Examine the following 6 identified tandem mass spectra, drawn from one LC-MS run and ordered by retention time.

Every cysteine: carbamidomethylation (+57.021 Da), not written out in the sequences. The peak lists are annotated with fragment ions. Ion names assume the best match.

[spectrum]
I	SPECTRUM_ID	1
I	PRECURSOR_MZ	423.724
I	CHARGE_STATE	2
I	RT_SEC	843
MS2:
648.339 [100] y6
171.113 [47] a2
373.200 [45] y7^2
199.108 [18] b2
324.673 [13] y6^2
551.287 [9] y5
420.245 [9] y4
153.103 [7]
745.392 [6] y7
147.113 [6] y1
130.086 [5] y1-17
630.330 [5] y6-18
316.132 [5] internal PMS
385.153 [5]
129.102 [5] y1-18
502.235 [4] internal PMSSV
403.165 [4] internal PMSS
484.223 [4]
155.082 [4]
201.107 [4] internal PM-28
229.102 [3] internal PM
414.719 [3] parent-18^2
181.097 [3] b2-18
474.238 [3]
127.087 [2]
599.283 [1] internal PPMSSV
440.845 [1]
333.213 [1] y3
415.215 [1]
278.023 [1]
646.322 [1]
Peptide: TPPMSSVK
Confidence in the match: 99%

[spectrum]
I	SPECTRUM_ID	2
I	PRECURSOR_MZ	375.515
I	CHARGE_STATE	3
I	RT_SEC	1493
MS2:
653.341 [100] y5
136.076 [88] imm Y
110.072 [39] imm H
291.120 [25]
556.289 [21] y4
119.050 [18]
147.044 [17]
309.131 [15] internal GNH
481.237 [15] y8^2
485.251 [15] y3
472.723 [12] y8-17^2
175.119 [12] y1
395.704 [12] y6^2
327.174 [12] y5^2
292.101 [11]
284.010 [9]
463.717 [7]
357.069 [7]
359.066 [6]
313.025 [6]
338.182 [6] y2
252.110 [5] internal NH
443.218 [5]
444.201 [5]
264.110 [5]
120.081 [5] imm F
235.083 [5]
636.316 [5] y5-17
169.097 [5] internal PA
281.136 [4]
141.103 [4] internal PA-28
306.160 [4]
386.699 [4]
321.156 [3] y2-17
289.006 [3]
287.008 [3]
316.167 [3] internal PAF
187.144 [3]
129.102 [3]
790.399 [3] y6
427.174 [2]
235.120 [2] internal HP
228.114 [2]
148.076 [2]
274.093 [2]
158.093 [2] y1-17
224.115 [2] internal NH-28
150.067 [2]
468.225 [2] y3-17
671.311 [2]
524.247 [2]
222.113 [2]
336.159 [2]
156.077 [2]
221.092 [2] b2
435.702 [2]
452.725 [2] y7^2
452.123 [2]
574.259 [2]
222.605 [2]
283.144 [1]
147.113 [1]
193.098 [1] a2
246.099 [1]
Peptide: YGNHPAFYR
Confidence in the match: 99%

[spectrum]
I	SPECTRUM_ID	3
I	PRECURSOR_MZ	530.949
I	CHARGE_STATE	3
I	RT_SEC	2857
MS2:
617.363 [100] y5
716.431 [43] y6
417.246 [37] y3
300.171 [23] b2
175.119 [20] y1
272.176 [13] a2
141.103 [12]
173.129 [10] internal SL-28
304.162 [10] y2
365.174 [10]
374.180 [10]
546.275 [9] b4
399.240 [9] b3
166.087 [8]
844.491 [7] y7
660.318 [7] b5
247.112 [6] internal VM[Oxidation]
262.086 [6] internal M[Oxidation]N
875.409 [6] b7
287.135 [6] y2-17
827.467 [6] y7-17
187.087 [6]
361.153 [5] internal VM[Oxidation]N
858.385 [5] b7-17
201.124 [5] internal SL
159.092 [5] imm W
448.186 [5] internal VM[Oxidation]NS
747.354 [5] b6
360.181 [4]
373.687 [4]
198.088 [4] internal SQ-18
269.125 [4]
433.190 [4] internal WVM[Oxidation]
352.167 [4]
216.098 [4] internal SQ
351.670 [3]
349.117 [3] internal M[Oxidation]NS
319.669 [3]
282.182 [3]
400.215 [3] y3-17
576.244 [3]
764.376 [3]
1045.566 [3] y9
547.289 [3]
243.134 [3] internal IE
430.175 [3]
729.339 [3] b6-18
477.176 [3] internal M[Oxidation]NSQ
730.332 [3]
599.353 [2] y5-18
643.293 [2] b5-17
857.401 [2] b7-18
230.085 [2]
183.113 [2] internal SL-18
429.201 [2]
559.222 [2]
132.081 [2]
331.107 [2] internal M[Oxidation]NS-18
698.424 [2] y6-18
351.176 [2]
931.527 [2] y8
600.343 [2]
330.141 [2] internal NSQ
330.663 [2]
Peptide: LWVM[Oxidation]NSQVSLIER
Confidence in the match: 99%

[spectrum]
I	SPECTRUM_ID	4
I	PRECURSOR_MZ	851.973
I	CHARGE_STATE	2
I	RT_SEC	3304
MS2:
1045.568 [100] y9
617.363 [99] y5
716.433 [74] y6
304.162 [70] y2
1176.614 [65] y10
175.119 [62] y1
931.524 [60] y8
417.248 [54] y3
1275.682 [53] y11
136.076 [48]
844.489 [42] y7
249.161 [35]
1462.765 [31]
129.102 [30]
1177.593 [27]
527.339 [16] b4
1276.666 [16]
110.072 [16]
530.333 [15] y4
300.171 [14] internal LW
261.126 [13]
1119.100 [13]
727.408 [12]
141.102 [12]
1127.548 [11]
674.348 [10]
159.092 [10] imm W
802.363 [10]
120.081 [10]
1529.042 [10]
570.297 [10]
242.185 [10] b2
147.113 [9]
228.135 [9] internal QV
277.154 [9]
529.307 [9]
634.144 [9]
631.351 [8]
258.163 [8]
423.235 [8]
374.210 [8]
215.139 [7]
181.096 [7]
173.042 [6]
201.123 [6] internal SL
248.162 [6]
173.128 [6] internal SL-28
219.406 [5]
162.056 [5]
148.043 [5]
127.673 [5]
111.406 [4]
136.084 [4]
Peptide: KLWVMNSQVSLIER
Confidence in the match: 99%

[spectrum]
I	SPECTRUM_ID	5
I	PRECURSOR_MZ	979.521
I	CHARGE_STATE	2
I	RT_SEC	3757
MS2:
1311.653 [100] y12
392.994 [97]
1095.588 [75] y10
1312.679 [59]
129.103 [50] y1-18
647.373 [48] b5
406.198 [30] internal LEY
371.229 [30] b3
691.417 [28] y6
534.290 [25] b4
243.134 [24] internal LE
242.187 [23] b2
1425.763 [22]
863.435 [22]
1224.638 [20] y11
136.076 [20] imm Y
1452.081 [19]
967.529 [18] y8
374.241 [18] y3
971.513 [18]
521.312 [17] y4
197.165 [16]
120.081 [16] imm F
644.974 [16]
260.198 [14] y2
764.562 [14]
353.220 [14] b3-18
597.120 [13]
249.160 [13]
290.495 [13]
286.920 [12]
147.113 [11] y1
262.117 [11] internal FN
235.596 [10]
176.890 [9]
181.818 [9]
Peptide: KLEYISEGAFEGLFNLK
Confidence in the match: 99%

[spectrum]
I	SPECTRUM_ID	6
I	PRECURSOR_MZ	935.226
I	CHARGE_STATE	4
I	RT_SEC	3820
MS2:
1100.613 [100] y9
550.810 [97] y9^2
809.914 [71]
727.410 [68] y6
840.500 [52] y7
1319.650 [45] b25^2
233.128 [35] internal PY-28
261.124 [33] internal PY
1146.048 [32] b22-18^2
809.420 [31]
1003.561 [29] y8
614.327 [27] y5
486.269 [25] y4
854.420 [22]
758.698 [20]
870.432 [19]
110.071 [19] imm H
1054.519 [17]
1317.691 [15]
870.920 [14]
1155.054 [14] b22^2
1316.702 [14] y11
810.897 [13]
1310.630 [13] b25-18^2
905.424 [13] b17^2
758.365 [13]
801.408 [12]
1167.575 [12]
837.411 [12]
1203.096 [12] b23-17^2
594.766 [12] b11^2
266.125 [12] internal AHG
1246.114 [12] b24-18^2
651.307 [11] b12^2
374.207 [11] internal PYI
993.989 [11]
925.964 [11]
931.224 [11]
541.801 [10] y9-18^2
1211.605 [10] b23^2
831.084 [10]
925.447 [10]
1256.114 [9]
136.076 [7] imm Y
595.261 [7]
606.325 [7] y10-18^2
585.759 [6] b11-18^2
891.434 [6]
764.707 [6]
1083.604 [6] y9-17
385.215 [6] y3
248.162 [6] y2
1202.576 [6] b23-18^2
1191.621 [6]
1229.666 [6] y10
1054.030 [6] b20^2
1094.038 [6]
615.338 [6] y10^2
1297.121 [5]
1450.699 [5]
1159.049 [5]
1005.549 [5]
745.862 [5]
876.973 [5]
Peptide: PAHGAHWTENSLGNSLHPTVTTISEPYIIQTHTK
Confidence in the match: 90%

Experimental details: Species sampled: Homo sapiens. Protease: trypsin. Fragmentation: HCD.